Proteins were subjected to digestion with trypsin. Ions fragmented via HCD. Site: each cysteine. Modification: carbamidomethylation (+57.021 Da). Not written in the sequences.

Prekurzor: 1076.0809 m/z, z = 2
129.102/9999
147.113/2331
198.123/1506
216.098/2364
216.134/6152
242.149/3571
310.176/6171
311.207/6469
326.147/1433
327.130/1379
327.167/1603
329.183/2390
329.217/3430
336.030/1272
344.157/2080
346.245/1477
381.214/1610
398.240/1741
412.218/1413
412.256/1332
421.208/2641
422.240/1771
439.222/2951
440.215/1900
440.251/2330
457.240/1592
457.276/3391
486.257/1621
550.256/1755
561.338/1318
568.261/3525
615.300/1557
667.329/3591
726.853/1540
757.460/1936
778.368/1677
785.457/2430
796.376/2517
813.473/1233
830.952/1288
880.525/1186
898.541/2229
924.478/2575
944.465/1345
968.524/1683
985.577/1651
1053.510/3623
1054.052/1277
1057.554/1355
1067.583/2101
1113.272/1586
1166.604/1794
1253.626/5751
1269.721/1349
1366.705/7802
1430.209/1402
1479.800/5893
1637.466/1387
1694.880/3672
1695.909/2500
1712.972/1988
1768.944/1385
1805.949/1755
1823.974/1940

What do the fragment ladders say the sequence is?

With a charge of 2+, the precursor at m/z 1076.0809 amounts to 2150.147 Da as a neutral molecule.

y series, C-terminal residue first, counted from water plus a proton (19.018):
y1 147.113: +128.095 = K
y2 310.176: +163.063 = Y
y3 439.222: +129.046 = E
y4 568.261: +129.039 = E
y5 667.329: +99.068 = V
y6 796.376: +129.047 = E
y7 924.478: +128.102 = K
y8 1053.510: +129.032 = E
y9 1166.604: +113.094 = L/I
y10 1253.626: +87.022 = S
y11 1366.705: +113.079 = L/I
y12 1479.800: +113.095 = L/I
y14 1694.880: +215.080 = a mass that would fit N + T, or Q + S
Final y -> MH+: 456.27 = an unread stretch

b-ion series, N-terminus onward, starting at 1.007 (a proton):
b2 216.134: +215.127 = a mass that would fit K + S
b3 329.217: +113.083 = L/I
b4 457.276: +128.059 = Q
b? 785.457: +328.181 = an unread stretch
b? 898.541: +113.084 = L/I
b? 985.577: +87.036 = S
b? 1712.972: +727.395 = an unread stretch
Final b -> MH+ less water: 420.17 = an unread stretch

These singly charged ions give only part of the sequence: <gap 215.127>LQ<gap 215.080>LLSLEKEVEEYK. L is written for L/I.

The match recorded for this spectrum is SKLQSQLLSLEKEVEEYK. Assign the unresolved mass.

Gap 215.127 -> SK (215.127)
Gap 215.080 -> SQ (215.091)
Calculated mass 2150.147 Da; observed 2150.147 Da.

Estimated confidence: confident
Annotated peaks:
129.10	y1-18
147.11	y1
198.12	b2-18
216.10	int QS
216.13	b2
242.15	int LQ
310.18	y2
311.21	b3-18
326.15	int QSQ-18
329.18	int LQS
329.22	b3
344.16	int QSQ
421.21	y3-18
439.22	y3
440.25	b4-17
457.24	int LQSQ
457.28	b4
486.26	int EKEV
550.26	y4-18
568.26	y4
667.33	y5
757.46	a7
778.37	y6-18
785.46	b7
796.38	y6
880.53	b8-18
898.54	b8
924.48	y7
968.52	y16^2+
985.58	b9
1053.51	y8
1067.58	prec-17^2+
1166.60	y9
1253.63	y10
1366.71	y11
1479.80	y12
1694.88	y14
1695.91	b15-17
1712.97	b15
1805.95	y15-17
1823.97	b16-18